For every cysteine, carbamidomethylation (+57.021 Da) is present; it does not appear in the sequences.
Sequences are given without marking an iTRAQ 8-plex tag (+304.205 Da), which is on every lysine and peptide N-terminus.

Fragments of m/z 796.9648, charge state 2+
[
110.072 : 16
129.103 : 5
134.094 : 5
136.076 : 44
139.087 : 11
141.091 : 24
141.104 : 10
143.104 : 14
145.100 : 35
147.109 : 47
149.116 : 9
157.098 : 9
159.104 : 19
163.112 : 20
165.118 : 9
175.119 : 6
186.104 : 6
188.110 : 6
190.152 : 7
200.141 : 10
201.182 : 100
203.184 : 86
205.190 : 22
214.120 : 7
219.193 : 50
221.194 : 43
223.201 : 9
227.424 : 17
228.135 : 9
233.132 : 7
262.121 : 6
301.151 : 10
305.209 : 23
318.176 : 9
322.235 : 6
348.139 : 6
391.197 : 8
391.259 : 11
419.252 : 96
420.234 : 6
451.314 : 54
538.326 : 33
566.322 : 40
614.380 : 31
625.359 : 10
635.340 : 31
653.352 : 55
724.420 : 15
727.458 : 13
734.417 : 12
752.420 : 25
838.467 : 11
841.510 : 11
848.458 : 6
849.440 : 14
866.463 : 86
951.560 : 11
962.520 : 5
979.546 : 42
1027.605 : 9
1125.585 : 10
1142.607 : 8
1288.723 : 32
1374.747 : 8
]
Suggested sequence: NFSVNLYK (0.99)
Mods: only the fixed ones | Matched intensity: 52% | Backbone bonds with an ion: 7 of 7 | Residues the ladder does not order: none
Interpreted peaks:
mz,ion
419.252,b(1)
866.463,b(5)
653.352,b(3)
451.314,y(1)
136.076,Y immonium
979.546,b(6)
566.322,b(2)
538.326,a(2)
635.340,b(3)-H2O
614.380,y(2)
752.420,b(4)
305.209,cleaved tag
724.420,a(4)
849.440,b(5)-NH3
727.458,y(3)
734.417,b(4)-H2O
838.467,a(5)
841.510,y(4)
391.259,a(1)
301.151,int(SVN)
625.359,a(3)
1125.585,b(7)-NH3
1027.605,y(6)
228.135,int(NL)
1142.607,b(7)
391.197,int(NLY)
214.120,int(VN)
848.458,b(5)-H2O
962.520,b(6)-NH3

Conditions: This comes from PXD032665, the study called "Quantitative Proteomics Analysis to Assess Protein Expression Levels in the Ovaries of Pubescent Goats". Sample source (organism): Capra hircus. Conditions of this sample: strain: Anhui white goat; material: ovary; itraq mix: prepubertal and pubertal ovaries. The proteins underwent trypsin digestion. What were the spectra measured on? Q Exactive HF.